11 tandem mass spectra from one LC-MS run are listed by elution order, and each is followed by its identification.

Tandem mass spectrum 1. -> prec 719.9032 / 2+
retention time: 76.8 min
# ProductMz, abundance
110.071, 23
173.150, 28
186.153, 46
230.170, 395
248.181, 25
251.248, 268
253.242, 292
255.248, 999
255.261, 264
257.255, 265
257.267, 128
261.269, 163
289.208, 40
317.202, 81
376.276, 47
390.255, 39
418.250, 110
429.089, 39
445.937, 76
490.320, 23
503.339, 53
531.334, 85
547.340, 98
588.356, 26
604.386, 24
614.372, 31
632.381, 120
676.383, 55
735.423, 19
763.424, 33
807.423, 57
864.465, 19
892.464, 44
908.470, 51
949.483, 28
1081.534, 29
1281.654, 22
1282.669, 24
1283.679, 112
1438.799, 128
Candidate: [+229.1629]-STLTMEGNK[+229.1629]
Match probability: 99%
Theoretical neutral mass: 1437.7903 Da
Precursor mass error: +1.1 ppm
Residues the ladder does not order: none
Fragment ions: 230.170 intact tag | 289.208 a1+ | 317.202 b1+ | 376.276 y1+ | 390.255 a2+ | 418.250 b2+ | 490.320 y2+ | 503.339 a3+ | 531.334 b3+ | 547.340 y3+ | 604.386 a4+ | 614.372 b4-H2O+ | 632.381 b4+ | 676.383 y4+ | 735.423 a5+ | 763.424 b5+ | 807.423 y5+ | 864.465 a6+ | 892.464 b6+ | 908.470 y6+ | 949.483 b7+ | 1438.799 precursor+

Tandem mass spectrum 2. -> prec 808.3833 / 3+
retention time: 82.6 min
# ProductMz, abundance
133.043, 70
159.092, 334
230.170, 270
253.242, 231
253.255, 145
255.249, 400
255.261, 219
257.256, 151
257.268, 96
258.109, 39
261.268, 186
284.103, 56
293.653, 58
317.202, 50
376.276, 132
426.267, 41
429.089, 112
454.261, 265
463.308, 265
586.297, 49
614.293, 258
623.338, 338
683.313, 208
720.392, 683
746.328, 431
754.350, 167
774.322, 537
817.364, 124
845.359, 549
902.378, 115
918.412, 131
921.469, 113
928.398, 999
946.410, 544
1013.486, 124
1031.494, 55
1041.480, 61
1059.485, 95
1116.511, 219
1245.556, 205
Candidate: [+229.1629]-SHC[+57.0215]C[+57.0215]ATLGEAWNSPC[+57.0215]SK[+229.1629]
Match probability: 99%
Theoretical neutral mass: 2422.1234 Da
Precursor mass error: +1.9 ppm
Residues the ladder does not order: A10-W11, N12-S13
Fragment ions: 133.043 Imm-C(cam) | 159.092 Imm-W | 230.170 intact tag | 258.109 GEA internal | 317.202 b1+ | 376.276 y1+ | 426.267 a2+ | 454.261 b2+ | 463.308 y2+ | 586.297 a3+ | 614.293 b3+ | 623.338 y3+ | 720.392 y4+ | 746.328 a4+ | 774.322 b4+ | 817.364 a5+ | 845.359 b5+ | 918.412 a6+ | 921.469 y6+ | 928.398 b6-H2O+ | 946.410 b6+ | 1031.494 a7+ | 1041.480 b7-H2O+ | 1059.485 b7+ | 1116.511 b8+ | 1245.556 b9+

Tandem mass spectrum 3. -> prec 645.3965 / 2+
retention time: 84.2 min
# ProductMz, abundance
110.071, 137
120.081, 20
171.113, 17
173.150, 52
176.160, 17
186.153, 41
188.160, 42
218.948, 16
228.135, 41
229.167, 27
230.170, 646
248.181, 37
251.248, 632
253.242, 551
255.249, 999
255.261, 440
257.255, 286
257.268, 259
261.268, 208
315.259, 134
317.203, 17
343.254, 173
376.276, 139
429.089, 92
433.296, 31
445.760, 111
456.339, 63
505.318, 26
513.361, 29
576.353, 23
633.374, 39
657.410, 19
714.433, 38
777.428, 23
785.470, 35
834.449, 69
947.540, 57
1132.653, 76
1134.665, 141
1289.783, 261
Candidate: [+229.1629]-LLGGSGAEK[+229.1629]
Match probability: 90%
Theoretical neutral mass: 1288.7756 Da
Precursor mass error: +2.2 ppm
Residues the ladder does not order: G4-S5
Fragment ions: 230.170 intact tag | 315.259 a1+ | 343.254 b1+ | 376.276 y1+ | 456.339 b2+ | 505.318 y2+ | 513.361 b3+ | 576.353 y3+ | 633.374 y4+ | 657.410 b5+ | 714.433 b6+ | 777.428 y6+ | 785.470 b7+ | 834.449 y7+ | 947.540 y8+ | 1289.783 precursor+

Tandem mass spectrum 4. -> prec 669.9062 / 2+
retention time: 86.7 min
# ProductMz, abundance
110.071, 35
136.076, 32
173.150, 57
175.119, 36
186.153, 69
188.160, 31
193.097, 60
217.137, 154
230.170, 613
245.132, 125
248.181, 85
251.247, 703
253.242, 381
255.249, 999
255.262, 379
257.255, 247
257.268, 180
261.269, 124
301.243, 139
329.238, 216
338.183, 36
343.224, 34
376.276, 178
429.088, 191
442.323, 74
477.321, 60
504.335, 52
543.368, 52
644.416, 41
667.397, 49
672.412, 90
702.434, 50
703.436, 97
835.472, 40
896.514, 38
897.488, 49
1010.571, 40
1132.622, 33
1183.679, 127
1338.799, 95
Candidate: [+229.1629]-VITEYQK[+229.1629]
Match probability: 99%
Theoretical neutral mass: 1337.7960 Da
Precursor mass error: +1.3 ppm
Residues the ladder does not order: none
Fragment ions: 136.076 Imm-Y | 230.170 intact tag | 301.243 a1+ | 329.238 b1+ | 376.276 y1+ | 442.323 b2+ | 504.335 y2+ | 543.368 b3+ | 644.416 a4+ | 667.397 y3+ | 672.412 b4+ | 835.472 b5+ | 897.488 y5+ | 1010.571 y6+ | 1338.799 precursor+

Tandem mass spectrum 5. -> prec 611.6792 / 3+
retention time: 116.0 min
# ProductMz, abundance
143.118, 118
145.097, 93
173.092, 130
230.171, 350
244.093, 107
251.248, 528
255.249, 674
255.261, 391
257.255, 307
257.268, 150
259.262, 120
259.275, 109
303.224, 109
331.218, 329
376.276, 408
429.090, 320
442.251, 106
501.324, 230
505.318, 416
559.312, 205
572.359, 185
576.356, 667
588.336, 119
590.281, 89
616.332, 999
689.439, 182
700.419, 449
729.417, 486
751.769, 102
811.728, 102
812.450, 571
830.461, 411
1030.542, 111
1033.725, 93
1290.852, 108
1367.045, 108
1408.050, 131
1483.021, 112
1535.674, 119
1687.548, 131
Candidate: [+229.1629]-TPMGITAENLAEK[+229.1629]
Match probability: 99%
Theoretical neutral mass: 1832.0119 Da
Precursor mass error: +2.1 ppm
Residues the ladder does not order: P2-M3, A7-E8
Fragment ions: 145.097 TA-CO internal | 173.092 TA internal | 230.171 intact tag | 244.093 EN internal | 303.224 a1+ | 331.218 b1+ | 376.276 y1+ | 505.318 y2+ | 559.312 b3+ | 576.356 y3+ | 588.336 a4+ | 616.332 b4+ | 689.439 y4+ | 729.417 b5+ | 812.450 b6-H2O+ | 830.461 b6+ | 1030.542 b8+

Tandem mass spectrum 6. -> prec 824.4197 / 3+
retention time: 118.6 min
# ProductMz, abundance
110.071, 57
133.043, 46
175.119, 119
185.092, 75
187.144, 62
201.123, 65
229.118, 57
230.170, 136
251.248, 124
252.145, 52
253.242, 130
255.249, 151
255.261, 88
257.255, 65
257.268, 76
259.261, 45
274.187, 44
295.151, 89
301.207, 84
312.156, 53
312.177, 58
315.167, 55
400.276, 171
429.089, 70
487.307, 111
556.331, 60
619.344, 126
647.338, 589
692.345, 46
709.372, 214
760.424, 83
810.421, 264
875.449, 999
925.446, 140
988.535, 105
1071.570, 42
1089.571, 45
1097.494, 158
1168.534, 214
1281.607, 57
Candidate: [+229.1629]-AVSC[+57.0215]IDLTTLAGDDTPSNVHR
Match probability: 99%
Theoretical neutral mass: 2470.2325 Da
Precursor mass error: +1.9 ppm
Residues the ladder does not order: G12-D13, P16-V19
Fragment ions: 110.071 Imm-H | 133.043 Imm-C(cam) | 175.119 y1+ | 185.092 PS internal | 201.123 ID-CO internal | 229.118 ID internal | 230.170 intact tag | 295.151 y2-NH3+ | 301.207 b1+ | 312.177 y2+ | 400.276 b2+ | 487.307 b3+ | 619.344 a4+ | 647.338 b4+ | 692.345 y6-NH3+ | 709.372 y6+ | 760.424 b5+ | 810.421 y7+ | 875.449 b6+ | 925.446 y8+ | 988.535 b7+ | 1071.570 b8-H2O+ | 1089.571 b8+ | 1097.494 y10+ | 1168.534 y11+ | 1281.607 y12+

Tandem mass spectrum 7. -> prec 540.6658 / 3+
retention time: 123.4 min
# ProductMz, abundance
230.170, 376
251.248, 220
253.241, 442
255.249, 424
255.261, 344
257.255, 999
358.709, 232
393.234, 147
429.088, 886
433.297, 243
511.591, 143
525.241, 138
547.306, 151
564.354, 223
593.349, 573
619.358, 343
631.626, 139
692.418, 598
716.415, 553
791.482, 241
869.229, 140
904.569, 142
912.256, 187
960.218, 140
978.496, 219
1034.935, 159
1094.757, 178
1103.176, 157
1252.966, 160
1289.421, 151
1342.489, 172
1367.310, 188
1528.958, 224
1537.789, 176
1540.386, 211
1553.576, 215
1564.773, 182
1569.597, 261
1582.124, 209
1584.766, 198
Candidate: [+229.1629]-YVTVVIPGEGK[+229.1629]
Match probability: 99%
Theoretical neutral mass: 1618.9700 Da
Precursor mass error: +3.4 ppm
Residues the ladder does not order: V2-T3, G8-E9, G10-K11
Fragment ions: 230.170 intact tag | 358.709 y5++ | 393.234 b1+ | 433.297 y2+ | 593.349 b3+ | 619.358 y4+ | 692.418 b4+ | 716.415 y5+ | 791.482 b5+ | 904.569 b6+

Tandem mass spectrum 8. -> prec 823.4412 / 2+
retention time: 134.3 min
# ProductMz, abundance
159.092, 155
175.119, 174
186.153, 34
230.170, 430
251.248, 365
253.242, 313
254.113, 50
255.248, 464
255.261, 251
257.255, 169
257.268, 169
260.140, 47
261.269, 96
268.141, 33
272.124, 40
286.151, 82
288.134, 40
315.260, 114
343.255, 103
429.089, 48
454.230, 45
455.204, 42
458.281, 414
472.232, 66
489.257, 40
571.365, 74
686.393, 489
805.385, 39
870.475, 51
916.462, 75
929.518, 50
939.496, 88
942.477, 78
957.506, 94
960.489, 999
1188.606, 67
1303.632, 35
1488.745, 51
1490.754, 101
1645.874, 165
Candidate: [+229.1629]-LDIDPSSVTWQR
Match probability: 99%
Theoretical neutral mass: 1644.8674 Da
Precursor mass error: +0.3 ppm
Residues the ladder does not order: P5-S6, V8-T9, W10-Q11
Fragment ions: 159.092 Imm-W | 175.119 y1+ | 230.170 intact tag | 254.113 PSS-H2O internal | 260.140 TW-CO internal | 272.124 PSS internal | 286.151 y2-NH3+ | 288.134 TW internal | 315.260 a1+ | 343.255 b1+ | 458.281 b2+ | 472.232 y3-NH3+ | 489.257 y3+ | 571.365 b3+ | 686.393 b4+ | 870.475 b6+ | 929.518 a7+ | 939.496 b7-H2O+ | 942.477 y8-H2O+ | 957.506 b7+ | 960.489 y8+ | 1188.606 y10+ | 1303.632 y11+ | 1645.874 precursor+

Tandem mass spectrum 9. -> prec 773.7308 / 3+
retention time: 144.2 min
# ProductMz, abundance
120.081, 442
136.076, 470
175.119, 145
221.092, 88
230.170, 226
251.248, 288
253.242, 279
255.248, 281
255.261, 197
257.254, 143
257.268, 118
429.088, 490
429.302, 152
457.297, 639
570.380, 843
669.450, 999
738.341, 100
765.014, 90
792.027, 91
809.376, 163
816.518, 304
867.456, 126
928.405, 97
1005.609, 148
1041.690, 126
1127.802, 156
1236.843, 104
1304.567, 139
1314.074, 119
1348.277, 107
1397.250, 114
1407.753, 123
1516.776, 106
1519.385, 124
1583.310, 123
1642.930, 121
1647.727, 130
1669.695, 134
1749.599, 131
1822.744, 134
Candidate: [+229.1629]-NIIVFYGSQTGTAEEFASR
Match probability: 90%
Theoretical neutral mass: 2318.1746 Da
Precursor mass error: -1.7 ppm
Residues the ladder does not order: N1-I2, Y6-T12, E14-S18
Fragment ions: 120.081 Imm-F | 136.076 Imm-Y | 175.119 y1+ | 221.092 YG internal | 230.170 intact tag | 429.302 a2+ | 457.297 b2+ | 570.380 b3+ | 669.450 b4+ | 738.341 y6+ | 809.376 y7+ | 816.518 b5+

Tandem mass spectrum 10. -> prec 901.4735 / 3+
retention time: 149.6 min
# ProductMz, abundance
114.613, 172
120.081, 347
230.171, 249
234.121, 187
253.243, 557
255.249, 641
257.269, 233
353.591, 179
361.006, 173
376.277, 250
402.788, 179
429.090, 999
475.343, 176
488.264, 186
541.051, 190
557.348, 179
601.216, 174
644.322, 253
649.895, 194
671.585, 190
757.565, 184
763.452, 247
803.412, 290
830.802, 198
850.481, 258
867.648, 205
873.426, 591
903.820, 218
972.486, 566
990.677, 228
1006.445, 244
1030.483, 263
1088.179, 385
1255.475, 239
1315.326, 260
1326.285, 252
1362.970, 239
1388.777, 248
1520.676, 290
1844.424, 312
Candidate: [+229.1629]-GGGQDATGVFTDAGLLYSSSGGVK[+229.1629]
Match probability: 90%
Theoretical neutral mass: 2701.3965 Da
Precursor mass error: +0.8 ppm
Residues the ladder does not order: G1-D5, A6-G8, F10-Y17, S19-G22
Fragment ions: 120.081 Imm-F | 230.171 intact tag | 376.277 y1+ | 475.343 y2+ | 644.322 b5+ | 763.452 y6+ | 850.481 y7+ | 873.426 b8+ | 972.486 b9+

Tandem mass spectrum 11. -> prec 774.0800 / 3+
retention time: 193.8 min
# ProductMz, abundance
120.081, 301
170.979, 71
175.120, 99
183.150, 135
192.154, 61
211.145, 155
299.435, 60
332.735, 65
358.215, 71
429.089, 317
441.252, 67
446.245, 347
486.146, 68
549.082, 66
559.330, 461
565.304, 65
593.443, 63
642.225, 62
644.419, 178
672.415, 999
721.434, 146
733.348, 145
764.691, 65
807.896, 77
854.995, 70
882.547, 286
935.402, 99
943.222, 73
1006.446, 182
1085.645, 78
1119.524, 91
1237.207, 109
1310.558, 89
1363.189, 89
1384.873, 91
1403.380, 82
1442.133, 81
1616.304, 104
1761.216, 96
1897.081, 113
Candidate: [+229.1629]-TDIIPLFTALASDEQDSVR
Match probability: 99%
Theoretical neutral mass: 2319.2161 Da
Precursor mass error: +0.9 ppm
Residues the ladder does not order: T1-D2, P5-L6, F7-A9, S12-D13, E14-V18
Fragment ions: 120.081 Imm-F | 175.120 y1+ | 183.150 IP-CO internal | 211.145 IP internal | 358.215 PLF internal | 446.245 b2+ | 559.330 b3+ | 644.419 a4+ | 672.415 b4+ | 733.348 y6+ | 882.547 b6+ | 935.402 y8+ | 1006.446 y9+ | 1119.524 y10+

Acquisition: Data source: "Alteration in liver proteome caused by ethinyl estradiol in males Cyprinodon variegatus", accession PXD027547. Species of origin: Cyprinodon variegatus. Sample conditions: run type: fraction series; material: liver; sex: male; TMT mix: 5 ethinyl estradiol 100 ng/L pools and 5 solvent control (DMSO) pools; time: 7 days exposure. The proteins underwent trypsin digestion. MS/MS acquired on LTQ Orbitrap Elite.